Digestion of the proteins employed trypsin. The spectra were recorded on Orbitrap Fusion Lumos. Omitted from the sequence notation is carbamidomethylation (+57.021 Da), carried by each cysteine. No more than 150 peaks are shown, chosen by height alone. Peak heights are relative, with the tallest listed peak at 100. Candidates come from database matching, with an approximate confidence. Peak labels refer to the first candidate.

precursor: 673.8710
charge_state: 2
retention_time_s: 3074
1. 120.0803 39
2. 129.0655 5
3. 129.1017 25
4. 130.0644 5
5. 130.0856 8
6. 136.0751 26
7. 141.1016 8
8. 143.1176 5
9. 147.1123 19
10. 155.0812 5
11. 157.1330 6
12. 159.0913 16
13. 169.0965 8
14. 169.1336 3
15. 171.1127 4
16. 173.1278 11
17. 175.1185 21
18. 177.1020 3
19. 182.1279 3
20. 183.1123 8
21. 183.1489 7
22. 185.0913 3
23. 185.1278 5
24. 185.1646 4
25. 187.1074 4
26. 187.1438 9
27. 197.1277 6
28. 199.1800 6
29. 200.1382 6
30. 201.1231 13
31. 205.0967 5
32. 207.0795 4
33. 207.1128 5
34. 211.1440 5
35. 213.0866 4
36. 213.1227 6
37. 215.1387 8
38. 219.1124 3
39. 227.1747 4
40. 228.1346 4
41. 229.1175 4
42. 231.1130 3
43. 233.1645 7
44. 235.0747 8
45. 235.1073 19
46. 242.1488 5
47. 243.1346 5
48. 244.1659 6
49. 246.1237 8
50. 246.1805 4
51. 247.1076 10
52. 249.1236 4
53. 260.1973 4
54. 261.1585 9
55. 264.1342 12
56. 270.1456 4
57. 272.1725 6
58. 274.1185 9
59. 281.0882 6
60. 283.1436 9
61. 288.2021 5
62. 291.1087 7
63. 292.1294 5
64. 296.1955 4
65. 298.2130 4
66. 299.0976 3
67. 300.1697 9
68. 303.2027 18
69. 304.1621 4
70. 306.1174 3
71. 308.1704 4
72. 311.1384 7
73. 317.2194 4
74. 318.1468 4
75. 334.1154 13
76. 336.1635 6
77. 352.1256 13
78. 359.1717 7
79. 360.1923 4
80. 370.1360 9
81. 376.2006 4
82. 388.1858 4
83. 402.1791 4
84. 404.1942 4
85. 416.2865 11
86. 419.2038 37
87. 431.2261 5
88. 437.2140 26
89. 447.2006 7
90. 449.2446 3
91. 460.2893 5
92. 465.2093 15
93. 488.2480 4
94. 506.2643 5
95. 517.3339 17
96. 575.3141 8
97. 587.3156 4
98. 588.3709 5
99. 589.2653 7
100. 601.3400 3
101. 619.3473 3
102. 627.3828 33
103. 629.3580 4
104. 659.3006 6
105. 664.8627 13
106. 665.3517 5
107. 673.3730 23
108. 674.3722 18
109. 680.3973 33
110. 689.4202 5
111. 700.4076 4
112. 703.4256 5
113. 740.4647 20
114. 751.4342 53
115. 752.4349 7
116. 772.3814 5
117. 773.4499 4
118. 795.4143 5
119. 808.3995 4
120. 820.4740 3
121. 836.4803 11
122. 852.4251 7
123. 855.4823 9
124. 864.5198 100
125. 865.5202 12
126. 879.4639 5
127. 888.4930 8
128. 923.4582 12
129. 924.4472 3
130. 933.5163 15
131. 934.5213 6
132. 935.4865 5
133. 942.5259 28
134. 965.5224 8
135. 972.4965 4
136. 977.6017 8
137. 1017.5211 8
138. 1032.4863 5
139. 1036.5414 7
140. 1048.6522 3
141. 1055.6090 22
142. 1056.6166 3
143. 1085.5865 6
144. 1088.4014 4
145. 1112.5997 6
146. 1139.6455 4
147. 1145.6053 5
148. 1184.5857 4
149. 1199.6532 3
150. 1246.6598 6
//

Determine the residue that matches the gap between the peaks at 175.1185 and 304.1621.
The gap equals 129.0436 and corresponds to glutamate (E), which has a residue mass of 129.0426.

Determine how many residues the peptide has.
Residues: 11.

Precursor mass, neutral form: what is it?
In daltons, 1345.727, from (m/z − 1.00728) × 2.

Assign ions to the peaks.
175.1185  y1 +R
304.1621  y2 +E
627.3828  y5 +PLI
740.4647  y6 +I
942.5259  y8 +SD
1055.6090  y9 +L
292.1294  b2 +QY
274.1185  b2-H2O
388.1858  b3-NH3
589.2653  b5-H2O
264.1342  a2
664.8627  precursor-H2O²⁺
665.3517  precursor-NH3²⁺
136.0751  immonium Y
1056.6166  y9 13C

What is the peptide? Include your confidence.
QYLSDIPLIER
Assignment confidence: high